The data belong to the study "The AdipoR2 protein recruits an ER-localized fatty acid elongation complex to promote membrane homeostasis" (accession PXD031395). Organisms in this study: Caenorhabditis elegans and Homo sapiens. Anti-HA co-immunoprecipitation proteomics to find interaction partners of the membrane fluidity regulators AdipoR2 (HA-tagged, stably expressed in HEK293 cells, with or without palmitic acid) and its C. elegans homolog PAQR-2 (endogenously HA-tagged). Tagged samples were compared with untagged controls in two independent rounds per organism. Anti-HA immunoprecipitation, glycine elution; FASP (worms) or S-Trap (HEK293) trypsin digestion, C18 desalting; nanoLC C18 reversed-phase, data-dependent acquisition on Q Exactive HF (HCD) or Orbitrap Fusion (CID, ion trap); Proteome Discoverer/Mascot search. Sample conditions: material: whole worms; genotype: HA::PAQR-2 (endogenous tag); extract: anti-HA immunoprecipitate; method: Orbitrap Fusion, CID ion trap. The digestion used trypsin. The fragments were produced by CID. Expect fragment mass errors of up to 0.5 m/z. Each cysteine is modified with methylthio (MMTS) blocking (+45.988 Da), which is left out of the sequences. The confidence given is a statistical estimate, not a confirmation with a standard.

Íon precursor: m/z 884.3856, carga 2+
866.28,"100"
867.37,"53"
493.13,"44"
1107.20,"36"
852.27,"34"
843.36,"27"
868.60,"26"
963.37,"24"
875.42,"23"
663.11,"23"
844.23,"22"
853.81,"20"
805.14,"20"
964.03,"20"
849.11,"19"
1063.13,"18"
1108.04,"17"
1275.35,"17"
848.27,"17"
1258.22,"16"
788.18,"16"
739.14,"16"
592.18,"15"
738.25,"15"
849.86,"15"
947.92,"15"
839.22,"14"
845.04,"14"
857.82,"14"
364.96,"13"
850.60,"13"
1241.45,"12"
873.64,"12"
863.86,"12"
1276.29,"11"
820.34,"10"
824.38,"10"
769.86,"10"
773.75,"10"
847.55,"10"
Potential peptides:
1. GQNCEQVNWAVGAM[Oxidation]AK (prob. 90%)
Modifications: oxidation on M14
Elemental formula: C72H114N22O24S3
Theoretical neutral mass: 1766.7538 Da
Precursor error: +1.6 ppm
Explained intensity: 25%
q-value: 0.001
Protein match: Myosin-4 (unc-54, P02566)
Location: 412-427
Taxon: Caenorhabditis elegans
Observed mass: 1766.757 Da
Stretches of unproven order: G1-V7, N8-W9, G12-A13, M14-K16
What each peak is: 364.96 is y3; 493.13 is y5; 592.18 is y6; 663.11 is y7; 788.18 is b7-17; 805.14 is b7; 875.42 is precursor-18^2; 963.37 is y9; 1275.35 is b11; 1276.29 is b11 isotope